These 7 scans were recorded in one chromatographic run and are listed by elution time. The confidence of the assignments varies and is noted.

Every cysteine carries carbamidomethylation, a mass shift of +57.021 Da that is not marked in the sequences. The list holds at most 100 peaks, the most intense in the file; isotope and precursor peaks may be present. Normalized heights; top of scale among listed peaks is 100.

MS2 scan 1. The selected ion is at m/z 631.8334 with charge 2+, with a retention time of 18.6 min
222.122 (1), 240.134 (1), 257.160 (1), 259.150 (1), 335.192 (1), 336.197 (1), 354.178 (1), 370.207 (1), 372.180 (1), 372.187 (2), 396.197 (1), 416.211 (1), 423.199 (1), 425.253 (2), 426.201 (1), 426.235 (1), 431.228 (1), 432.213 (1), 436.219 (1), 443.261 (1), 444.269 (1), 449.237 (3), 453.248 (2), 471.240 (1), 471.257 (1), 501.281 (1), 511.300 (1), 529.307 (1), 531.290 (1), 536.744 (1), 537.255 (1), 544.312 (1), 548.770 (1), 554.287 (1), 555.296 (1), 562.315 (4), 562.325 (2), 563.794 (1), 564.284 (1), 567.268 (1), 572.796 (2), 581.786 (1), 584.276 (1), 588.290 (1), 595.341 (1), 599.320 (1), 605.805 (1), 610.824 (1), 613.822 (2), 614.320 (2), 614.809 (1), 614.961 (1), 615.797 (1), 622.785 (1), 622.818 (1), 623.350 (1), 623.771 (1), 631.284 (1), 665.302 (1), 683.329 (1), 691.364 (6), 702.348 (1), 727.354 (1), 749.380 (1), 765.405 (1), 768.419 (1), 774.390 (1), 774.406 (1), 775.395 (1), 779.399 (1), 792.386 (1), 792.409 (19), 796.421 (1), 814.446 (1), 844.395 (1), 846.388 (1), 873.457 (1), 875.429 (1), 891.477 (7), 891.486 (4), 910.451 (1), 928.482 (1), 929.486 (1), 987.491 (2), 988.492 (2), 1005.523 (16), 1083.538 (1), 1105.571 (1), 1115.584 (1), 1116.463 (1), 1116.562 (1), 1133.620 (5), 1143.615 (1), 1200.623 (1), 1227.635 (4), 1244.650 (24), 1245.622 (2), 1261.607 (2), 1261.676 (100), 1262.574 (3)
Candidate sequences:
1) EKNVTQ[+0.9840]INTSK: 99%
Calculated monoisotopic mass: 1261.6514 Da | Species: Chryseobacterium nematophagum | Neutral mass: 1261.652 Da
Peak assignments: 240.13 (b2-H2O), 335.19 (y3), 354.18 (b3-H2O), 372.19 (b3), 416.21 (int(INTS)), 431.23 (y4-H2O), 432.21 (y4-NH3), 443.26 (a4), 444.27 (a4 iso1), 449.24 (y4), 453.25 (b4-H2O), 471.26 (b4), 544.31 (y5-H2O), 554.29 (b5-H2O), 555.30 (b5-H2O iso1), 562.32 (y5), 683.33 (b6-H2O), 691.36 (y6), 774.41 (y7-H2O), 792.41 (y7), 796.42 (b7-H2O), 873.46 (y8-H2O), 891.48 (y8), 910.45 (b8-H2O), 928.48 (b8), 929.49 (b8 iso1), 1005.52 (y9), 1116.56 (b10), 1133.62 (y10)

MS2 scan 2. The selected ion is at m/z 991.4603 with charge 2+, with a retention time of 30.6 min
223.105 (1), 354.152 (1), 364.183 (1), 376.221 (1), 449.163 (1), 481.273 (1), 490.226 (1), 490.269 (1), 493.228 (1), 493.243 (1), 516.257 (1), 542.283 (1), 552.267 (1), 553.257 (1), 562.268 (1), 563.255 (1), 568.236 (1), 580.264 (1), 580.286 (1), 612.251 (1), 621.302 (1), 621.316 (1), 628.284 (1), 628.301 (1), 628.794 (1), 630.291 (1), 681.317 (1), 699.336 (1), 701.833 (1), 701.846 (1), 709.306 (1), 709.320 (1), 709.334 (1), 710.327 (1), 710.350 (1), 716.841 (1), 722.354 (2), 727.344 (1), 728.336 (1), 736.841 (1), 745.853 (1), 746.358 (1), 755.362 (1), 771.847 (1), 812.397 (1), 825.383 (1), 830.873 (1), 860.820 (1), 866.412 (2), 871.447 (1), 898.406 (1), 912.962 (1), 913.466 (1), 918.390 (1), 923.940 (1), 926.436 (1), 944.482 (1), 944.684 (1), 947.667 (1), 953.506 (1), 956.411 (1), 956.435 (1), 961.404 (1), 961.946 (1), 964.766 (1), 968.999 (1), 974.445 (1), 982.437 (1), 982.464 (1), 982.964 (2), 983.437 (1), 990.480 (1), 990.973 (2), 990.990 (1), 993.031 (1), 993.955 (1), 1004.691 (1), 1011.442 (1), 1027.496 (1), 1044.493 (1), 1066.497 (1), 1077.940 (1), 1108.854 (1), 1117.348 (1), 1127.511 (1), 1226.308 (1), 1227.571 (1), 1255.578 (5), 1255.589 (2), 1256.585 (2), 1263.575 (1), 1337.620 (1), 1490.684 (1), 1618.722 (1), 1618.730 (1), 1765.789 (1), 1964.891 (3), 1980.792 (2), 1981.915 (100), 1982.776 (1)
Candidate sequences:
1) SYIQ[+0.9840]SFPNQGHTMNASAK: 90%
Calculated monoisotopic mass: 1980.9000 Da | Species: Chryseobacterium nematophagum | Neutral mass: 1980.906 Da
Peak assignments: 223.11 (a2), 364.18 (b3), 376.22 (y4), 490.27 (y5), 493.23 (b4), 552.27 (a5), 580.26 (b5), 621.30 (y6), 628.30 (y12(2+)), 681.32 (b12(2+)), 699.34 (a6), 701.83 (y13(2+)), 709.32 (b6-H2O), 722.35 (y7), 727.34 (b6), 736.84 (y14-NH3(2+)), 866.41 (y16(2+)), 982.46 (precursor-H2O(2+)), 1044.49 (y10), 1066.50 (b9), 1255.59 (y12), 1256.59 (y12 iso1), 1618.72 (y15), 1981.92 (precursor)

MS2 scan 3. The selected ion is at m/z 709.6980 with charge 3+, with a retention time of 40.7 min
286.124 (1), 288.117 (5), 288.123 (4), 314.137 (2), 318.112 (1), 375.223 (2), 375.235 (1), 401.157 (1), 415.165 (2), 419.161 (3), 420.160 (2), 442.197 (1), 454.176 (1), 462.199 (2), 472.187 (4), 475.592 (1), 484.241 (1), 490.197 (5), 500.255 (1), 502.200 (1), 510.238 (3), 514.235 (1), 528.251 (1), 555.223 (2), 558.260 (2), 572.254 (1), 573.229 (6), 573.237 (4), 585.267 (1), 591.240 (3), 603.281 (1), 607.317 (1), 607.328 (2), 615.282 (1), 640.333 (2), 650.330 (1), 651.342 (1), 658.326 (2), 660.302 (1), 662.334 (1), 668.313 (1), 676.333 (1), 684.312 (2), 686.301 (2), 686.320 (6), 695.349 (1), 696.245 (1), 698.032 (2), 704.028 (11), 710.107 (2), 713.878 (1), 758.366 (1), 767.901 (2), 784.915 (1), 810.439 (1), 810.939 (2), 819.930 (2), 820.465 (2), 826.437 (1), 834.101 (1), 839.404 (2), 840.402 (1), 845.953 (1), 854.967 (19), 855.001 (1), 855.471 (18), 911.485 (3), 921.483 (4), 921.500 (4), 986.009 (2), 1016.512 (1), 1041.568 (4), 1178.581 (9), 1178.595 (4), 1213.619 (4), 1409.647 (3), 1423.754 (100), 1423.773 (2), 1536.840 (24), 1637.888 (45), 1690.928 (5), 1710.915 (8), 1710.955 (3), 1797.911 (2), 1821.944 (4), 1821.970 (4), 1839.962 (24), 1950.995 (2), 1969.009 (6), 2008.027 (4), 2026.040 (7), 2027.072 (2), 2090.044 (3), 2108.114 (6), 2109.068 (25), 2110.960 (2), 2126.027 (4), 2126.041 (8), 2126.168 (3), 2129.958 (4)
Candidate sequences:
1) TGQ[+0.9840]MATIPIGDQ[+0.9840]GRNPIEVK: 60%
2) TGQ[+0.9840]MATIPIGDQGRN[+0.9840]PIEVK: 35%
Too few site-determining ions to place the modification firmly.
Neutral mass: 2126.072 Da
Peak assignments under the best match: 288.12 (b3), 318.11 (int(GQ[+0.9840]M)), 375.22 (y3), 419.16 (b4), 420.16 (b4 iso1), 462.20 (a5), 472.19 (b5-H2O), 490.20 (b5), 573.24 (b6-H2O), 591.24 (b6), 607.32 (y11(2+)), 686.32 (b7-H2O), 704.03 (precursor-NH3(3+)), 810.44 (y15-H2O(2+)), 810.94 (y15-NH3(2+)), 845.95 (y16-H2O(2+)), 854.97 (y16(2+)), 855.47 (y16(2+) iso1), 911.49 (y17-H2O(2+)), 1041.57 (y9), 1213.62 (y11), 1423.75 (y13), 1536.84 (y14), 1637.89 (y15), 1690.93 (y16-H2O), 1821.94 (y17-H2O), 1839.96 (y17), 1951.00 (y18-H2O), 1969.01 (y18), 2008.03 (y19-H2O), 2026.04 (y19)

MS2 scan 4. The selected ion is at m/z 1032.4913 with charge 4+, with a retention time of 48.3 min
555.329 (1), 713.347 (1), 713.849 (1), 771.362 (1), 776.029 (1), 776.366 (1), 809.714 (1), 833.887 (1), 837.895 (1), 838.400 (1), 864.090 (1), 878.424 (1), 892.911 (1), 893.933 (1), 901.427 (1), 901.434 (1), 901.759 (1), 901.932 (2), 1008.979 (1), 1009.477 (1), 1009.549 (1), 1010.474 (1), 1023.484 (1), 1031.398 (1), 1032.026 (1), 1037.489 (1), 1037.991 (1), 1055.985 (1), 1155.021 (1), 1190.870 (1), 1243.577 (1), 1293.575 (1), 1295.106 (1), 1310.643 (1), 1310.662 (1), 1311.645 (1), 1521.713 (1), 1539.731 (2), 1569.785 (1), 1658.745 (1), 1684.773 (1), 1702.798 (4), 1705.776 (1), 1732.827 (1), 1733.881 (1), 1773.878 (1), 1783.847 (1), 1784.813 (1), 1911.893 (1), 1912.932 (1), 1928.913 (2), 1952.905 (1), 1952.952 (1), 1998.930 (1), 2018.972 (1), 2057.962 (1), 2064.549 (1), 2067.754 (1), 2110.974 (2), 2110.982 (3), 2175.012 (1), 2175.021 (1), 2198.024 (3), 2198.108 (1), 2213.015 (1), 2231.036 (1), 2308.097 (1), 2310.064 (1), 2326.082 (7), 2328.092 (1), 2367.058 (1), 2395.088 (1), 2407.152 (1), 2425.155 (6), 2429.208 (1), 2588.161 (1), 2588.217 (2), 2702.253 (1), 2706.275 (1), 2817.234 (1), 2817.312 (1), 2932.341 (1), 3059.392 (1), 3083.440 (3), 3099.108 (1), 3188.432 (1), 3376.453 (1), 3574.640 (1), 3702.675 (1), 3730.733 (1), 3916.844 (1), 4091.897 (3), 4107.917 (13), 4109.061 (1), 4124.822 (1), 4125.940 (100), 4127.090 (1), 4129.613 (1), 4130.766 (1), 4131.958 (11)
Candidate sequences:
1) EGVIRPVGMEQ[+0.9840]NNNYVQSGTGYYSYYFPTHDIGITR: 15%
2) EGVIRPVGMEQNNN[+0.9840]YVQSGTGYYSYYFPTHDIGITR: 15%
3) EGVIRPVGMEQN[+0.9840]NNYVQSGTGYYSYYFPTHDIGITR: 15%
4) EGVIRPVGMEQNN[+0.9840]NYVQSGTGYYSYYFPTHDIGITR: 10%
5) other: 45%
Too few site-determining ions to place the modification firmly.
Neutral mass: 4125.936 Da
Peak assignments under the best match: 555.33 (b5), 713.35 (b13(2+)), 713.85 (b13(2+) iso1), 776.03 (y20(3+)), 776.37 (y20(3+) iso1), 901.43 (y23(3+)), 901.43 (b16(2+)), 901.76 (y23(3+) iso1), 901.93 (b16(2+) iso1), 1008.98 (b18(2+)), 1009.55 (y9), 1037.49 (b19(2+)), 1037.99 (b19(2+) iso1), 1243.58 (y32(3+)), 1311.65 (b12), 1521.71 (b14-H2O), 1539.73 (b14), 1569.79 (y13), 1658.75 (b29(2+)), 1684.77 (b15-H2O), 1702.80 (b15), 1732.83 (y14), 1783.85 (b16-H2O), 1911.89 (b17-H2O), 1998.93 (b18-H2O), 2110.98 (y18), 2175.02 (b20), 2198.02 (y19), 2326.08 (y20), 2395.09 (b22), 2407.15 (y21-H2O), 2425.16 (y21), 2588.22 (y22), 2702.25 (y23), 3059.39 (y26), 3188.43 (y27)

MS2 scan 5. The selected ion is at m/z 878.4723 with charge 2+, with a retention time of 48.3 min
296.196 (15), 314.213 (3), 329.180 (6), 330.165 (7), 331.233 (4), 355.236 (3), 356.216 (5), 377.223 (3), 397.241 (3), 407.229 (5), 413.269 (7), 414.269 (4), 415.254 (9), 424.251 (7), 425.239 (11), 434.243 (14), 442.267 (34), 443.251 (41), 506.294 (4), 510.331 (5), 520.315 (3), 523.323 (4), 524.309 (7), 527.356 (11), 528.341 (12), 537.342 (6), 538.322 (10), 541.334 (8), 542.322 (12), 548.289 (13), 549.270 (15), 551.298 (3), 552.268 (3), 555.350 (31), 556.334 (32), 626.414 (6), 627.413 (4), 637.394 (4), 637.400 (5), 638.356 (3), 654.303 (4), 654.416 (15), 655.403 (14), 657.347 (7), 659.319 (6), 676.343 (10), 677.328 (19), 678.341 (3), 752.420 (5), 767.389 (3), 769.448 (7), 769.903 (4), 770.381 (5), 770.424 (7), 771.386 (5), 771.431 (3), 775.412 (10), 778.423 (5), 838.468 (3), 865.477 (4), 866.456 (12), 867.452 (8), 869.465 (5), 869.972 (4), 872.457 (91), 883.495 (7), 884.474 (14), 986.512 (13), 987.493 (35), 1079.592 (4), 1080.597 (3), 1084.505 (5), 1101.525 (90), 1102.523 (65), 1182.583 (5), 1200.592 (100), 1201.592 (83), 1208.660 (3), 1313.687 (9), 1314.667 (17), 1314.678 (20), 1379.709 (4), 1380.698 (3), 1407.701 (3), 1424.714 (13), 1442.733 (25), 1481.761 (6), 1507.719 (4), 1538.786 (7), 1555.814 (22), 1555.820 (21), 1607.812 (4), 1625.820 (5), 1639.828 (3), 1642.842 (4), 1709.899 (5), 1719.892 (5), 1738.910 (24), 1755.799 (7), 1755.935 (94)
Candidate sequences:
1) LSLQ[+0.9840]IVDNPVQNGMVK: 98%
Calculated monoisotopic mass: 1754.9237 Da | Neutral mass: 1754.930 Da
Peak assignments: 296.20 (b3-H2O), 314.21 (b3), 330.17 (int(SLQ[+0.9840])), 356.22 (int(LQ[+0.9840]I)), 377.22 (y3), 415.25 (a4), 425.24 (b4-H2O), 434.24 (y4), 443.25 (b4), 528.34 (a5), 538.32 (b5-H2O), 548.29 (y5), 556.33 (b5), 637.39 (b6-H2O), 655.40 (b6), 657.35 (y12(2+)), 659.32 (y6-NH3), 676.34 (y6), 752.42 (b7-H2O), 769.90 (y14-NH3(2+)), 770.42 (b7), 771.43 (b7 iso1), 775.41 (y7), 778.42 (y14(2+)), 866.46 (b8-H2O), 867.45 (b8-H2O iso1), 869.47 (precursor-H2O(2+)), 869.97 (precursor-H2O(2+) iso1), 872.46 (y8), 884.47 (b8), 986.51 (y9), 1084.51 (y10-NH3), 1101.53 (y10), 1102.52 (y10 iso1), 1182.58 (y11-H2O), 1200.59 (y11), 1201.59 (y11 iso1), 1208.66 (b11), 1313.69 (y12), 1379.71 (b13), 1424.71 (y13-H2O), 1442.73 (y13), 1538.79 (y14-NH3), 1555.81 (y14), 1625.82 (y15-NH3), 1642.84 (y15), 1755.94 (precursor)

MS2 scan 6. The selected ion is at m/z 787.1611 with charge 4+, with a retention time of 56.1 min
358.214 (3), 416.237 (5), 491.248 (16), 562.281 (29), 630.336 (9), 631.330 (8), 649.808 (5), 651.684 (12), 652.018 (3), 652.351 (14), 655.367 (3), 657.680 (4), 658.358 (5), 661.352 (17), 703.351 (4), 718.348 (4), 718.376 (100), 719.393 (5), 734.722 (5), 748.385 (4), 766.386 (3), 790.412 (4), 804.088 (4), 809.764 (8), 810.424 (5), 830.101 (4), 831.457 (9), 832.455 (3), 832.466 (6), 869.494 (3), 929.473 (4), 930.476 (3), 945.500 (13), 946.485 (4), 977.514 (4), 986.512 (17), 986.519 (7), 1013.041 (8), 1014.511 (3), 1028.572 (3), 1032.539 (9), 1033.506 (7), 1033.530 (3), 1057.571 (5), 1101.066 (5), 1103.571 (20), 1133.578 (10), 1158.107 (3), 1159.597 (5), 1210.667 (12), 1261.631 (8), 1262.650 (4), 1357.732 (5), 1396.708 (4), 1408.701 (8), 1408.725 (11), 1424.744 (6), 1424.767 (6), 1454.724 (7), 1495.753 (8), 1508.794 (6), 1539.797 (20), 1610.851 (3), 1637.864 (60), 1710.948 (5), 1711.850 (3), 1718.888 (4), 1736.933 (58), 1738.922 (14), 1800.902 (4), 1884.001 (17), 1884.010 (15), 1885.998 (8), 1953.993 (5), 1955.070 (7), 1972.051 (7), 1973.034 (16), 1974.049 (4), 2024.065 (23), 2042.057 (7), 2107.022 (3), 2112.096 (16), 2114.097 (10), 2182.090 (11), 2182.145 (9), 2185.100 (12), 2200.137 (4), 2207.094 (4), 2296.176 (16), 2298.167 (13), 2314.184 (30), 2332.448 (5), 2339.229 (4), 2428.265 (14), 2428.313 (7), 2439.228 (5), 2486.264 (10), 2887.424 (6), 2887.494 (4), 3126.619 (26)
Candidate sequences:
1) IKPSTVHSAFQIDN[+0.9840]VVFSAASNLGVADQTK: 70%
2) IKPSTVHSAFQIDNVVFSAASNLGVADQTK as its M+1 isotope: 20%
Deamidation and a 13C precursor both add about 1 Da.
Species: Chryseobacterium nematophagum | Neutral mass: 3144.615 Da
Peak assignments under the best match: 358.21 (y3-H2O), 416.24 (y8(2+)), 491.25 (y4), 562.28 (y5), 631.33 (y13(2+)), 655.37 (b12(2+)), 661.35 (y6), 718.38 (y7), 831.46 (y8), 832.46 (y8 iso1), 832.47 (y8 iso1), 945.50 (y9), 977.51 (b18-H2O(2+)), 986.51 (b18(2+)), 1013.04 (b19-H2O(2+)), 1014.51 (y10-H2O), 1032.54 (y10), 1057.57 (b20(2+)), 1101.07 (b21(2+)), 1103.57 (y11), 1158.11 (b22(2+)), 1261.63 (y13), 1408.70 (y14), 1424.74 (b13), 1539.80 (b14), 1953.99 (b18-H2O), 1972.05 (b18), 2114.10 (b20), 2207.09 (y21-H2O), 2296.18 (y22), 2298.17 (b22-NH3), 2428.27 (b23), 2887.42 (y28-NH3)

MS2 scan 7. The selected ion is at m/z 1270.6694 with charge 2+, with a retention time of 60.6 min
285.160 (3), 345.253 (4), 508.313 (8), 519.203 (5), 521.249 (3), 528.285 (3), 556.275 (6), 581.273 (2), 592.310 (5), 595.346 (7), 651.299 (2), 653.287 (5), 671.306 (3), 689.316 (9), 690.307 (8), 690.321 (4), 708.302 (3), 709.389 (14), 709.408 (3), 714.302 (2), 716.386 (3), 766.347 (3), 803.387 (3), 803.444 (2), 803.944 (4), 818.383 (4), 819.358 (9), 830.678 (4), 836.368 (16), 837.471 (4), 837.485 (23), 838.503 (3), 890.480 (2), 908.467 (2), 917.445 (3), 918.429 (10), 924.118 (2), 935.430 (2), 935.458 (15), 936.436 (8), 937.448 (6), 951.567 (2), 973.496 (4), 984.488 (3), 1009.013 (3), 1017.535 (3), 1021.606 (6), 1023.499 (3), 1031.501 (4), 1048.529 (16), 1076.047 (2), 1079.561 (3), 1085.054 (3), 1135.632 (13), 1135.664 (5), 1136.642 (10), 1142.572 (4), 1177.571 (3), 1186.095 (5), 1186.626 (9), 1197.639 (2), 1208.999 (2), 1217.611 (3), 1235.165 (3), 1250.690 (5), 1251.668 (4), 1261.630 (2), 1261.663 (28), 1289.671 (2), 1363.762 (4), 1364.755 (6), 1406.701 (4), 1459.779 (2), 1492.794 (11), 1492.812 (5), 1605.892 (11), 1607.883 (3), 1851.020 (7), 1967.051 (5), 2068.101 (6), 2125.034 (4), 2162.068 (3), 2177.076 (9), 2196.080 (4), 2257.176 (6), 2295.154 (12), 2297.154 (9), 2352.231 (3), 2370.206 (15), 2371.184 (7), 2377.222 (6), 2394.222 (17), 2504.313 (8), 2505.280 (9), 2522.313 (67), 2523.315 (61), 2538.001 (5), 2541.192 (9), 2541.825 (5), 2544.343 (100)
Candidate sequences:
1) AVNTSTDFVIQ[+0.9840]LDNAIKNSYVVK: 95%
Calculated monoisotopic mass: 2539.3170 Da | Neutral mass: 2539.324 Da
Peak assignments: 285.16 (b3), 345.25 (y3), 508.31 (y4), 556.28 (b6-H2O), 595.35 (y5), 671.31 (b7-H2O), 689.32 (b7), 690.32 (b7 iso1), 709.39 (y6), 803.44 (y14(2+)), 803.94 (y14(2+) iso1), 818.38 (b8-H2O), 819.36 (b8-NH3), 836.37 (b8), 837.49 (y7), 917.45 (b9-H2O), 918.43 (b9-NH3), 935.46 (b9), 973.50 (b18(2+)), 1021.61 (y9), 1031.50 (b10-NH3), 1048.53 (b10), 1135.63 (y10), 1136.64 (y10 iso1), 1177.57 (b11), 1197.64 (b22(2+)), 1235.17 (y22(2+)), 1250.69 (y11), 1261.66 (precursor-H2O(2+)), 1363.76 (y12), 1364.76 (y12 iso1), 1492.79 (y13), 1605.89 (y14), 1967.05 (y17), 2068.10 (y18), 2196.08 (b20), 2295.15 (b21), 2352.23 (y21-H2O), 2370.21 (y21), 2377.22 (b22-NH3), 2394.22 (b22)

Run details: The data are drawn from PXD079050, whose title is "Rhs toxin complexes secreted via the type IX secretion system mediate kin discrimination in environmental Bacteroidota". The sample was sourced from Chryseobacterium nematophagum. The proteins were cleaved with trypsin. Recorded on timsTOF HT.